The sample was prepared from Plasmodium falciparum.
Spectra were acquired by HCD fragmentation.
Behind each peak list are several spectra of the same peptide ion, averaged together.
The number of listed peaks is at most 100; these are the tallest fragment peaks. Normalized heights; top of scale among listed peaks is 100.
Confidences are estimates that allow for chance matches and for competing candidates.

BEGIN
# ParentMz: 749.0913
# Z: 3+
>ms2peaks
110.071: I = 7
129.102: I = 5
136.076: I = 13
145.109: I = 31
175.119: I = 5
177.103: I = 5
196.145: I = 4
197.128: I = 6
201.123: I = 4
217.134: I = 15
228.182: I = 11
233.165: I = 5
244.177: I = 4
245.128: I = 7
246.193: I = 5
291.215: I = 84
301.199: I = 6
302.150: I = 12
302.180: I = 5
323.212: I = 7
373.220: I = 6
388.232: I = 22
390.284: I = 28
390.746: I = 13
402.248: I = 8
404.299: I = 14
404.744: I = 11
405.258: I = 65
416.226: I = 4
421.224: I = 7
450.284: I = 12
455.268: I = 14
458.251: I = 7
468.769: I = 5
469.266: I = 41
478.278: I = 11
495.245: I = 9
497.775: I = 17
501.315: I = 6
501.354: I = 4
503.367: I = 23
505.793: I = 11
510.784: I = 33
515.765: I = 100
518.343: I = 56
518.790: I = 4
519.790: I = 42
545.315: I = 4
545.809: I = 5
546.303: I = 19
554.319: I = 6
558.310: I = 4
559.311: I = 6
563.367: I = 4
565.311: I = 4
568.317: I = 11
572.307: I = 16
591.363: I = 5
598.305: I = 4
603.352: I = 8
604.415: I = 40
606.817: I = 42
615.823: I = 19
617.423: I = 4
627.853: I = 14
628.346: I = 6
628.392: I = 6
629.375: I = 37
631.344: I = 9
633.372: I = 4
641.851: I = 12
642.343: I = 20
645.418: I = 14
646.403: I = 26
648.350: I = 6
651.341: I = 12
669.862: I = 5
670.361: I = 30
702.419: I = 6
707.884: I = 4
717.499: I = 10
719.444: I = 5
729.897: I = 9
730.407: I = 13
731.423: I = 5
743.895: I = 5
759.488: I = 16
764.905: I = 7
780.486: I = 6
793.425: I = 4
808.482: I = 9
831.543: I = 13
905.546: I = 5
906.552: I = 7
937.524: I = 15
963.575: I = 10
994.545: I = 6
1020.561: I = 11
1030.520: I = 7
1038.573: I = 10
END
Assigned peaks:
291.22 → y1
405.26 → y2
518.34 → y3
646.40 → y4
759.49 → y5
906.55 → y6
963.58 → y7
244.18 → b1
373.22 → b2
645.42 → b3
323.21 → b3²⁺
808.48 → b4
404.74 → b4²⁺
937.52 → b5
469.27 → b5²⁺
1038.57 → b6
519.79 → b6²⁺
568.32 → b7²⁺
641.85 → b8²⁺
670.36 → b9²⁺
743.90 → b10²⁺
388.23 → y2-NH3
501.32 → y3-NH3
629.38 → y4-NH3
628.39 → b3-NH3
1020.56 → b6-H2O
510.78 → b6-H2O²⁺
559.31 → b7-H2O²⁺
617.42 → a3
780.49 → a4
217.13 → internal-PF-CO
245.13 → internal-PF
302.15 → internal-PFG
402.25 → internal-EK[+144.1021]
565.31 → internal-EK[+144.1021]Y
136.08 → imm. Y
145.11 → intact tag
Possible peptides:
1. [+144.1021]-VEK[+144.1021]YETPFGFLQINK[+144.1021] (0.99)
Molecular formula: C98[13C]9H165N22[15N]3O27; Monoisotopic mass: 2244.2520 Da; Cleavages seen: 14 of 14; Residues the ladder does not order: none